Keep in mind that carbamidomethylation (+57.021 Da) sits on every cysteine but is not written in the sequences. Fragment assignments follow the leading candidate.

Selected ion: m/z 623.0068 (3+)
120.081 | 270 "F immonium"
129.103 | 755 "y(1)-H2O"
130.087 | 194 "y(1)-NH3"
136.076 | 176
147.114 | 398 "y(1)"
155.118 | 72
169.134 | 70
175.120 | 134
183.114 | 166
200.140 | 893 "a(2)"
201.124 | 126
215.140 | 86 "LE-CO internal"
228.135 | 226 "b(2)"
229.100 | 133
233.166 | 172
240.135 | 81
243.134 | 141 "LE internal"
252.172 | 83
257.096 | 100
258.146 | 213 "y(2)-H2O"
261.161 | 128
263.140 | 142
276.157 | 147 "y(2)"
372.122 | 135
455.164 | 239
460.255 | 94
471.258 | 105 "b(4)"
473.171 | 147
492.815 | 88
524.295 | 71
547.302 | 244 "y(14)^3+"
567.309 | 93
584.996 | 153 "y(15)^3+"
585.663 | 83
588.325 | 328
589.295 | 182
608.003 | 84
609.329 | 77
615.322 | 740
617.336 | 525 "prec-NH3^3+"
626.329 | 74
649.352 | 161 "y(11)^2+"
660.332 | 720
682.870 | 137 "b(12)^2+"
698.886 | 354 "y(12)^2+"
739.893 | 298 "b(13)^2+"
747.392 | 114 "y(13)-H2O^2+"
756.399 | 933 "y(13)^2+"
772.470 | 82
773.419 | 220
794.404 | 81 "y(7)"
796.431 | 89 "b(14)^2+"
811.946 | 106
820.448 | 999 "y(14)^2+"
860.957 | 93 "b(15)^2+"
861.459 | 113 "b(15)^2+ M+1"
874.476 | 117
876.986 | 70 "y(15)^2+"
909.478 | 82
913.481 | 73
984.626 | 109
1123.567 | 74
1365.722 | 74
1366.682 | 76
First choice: NLKDVSFRLGSFNLEK (confidence 0.99)
Modifications: none; Molecular formula: C84H135N23O25; Monoisotopic mass: 1865.9999 Da; Backbone bonds with an ion: 10 of 15; Protein match: DNA repair protein XRCC4 (XRCC4, Q13426); Protein's organism: Homo sapiens; Order taken from the database: S6-L9, G10-F12

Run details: Taxon: Homo sapiens. The sample was digested using trypsin. Fragmentation used: HCD.